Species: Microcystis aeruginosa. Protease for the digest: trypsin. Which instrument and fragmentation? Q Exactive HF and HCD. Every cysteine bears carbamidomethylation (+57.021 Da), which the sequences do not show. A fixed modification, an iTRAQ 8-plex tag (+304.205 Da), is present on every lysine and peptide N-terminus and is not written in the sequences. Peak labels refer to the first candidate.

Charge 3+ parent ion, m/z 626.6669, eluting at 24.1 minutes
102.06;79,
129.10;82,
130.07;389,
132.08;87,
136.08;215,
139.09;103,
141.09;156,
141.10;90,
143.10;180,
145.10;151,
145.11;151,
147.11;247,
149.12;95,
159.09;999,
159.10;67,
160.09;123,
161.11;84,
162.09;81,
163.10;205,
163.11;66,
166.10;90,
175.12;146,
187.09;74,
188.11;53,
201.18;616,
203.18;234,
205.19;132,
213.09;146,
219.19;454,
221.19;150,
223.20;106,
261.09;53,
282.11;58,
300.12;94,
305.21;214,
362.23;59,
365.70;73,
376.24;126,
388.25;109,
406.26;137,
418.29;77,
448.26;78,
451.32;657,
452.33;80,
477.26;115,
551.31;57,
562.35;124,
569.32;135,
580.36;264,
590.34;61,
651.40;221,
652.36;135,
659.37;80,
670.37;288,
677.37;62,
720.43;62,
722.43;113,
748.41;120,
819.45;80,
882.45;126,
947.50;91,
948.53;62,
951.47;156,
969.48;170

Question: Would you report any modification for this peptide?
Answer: Modified: yes (deamidation on N2 and oxidation on M11).

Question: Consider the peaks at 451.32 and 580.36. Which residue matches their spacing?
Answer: A difference of 129.04 is observed; it matches glutamate (E), residue mass 129.04.

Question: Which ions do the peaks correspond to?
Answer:
  451.32 y1
  580.36 y2
  362.23 b1
  477.26 b2
  590.34 b3
  677.37 b4
  748.41 b5
  819.45 b6
  947.50 b8
  659.37 b4-H2O
  562.35 a3
  102.06 immonium E
  305.21 tag ion

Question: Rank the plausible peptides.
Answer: GN(deam)LSAAAGFGM(ox)EK 99%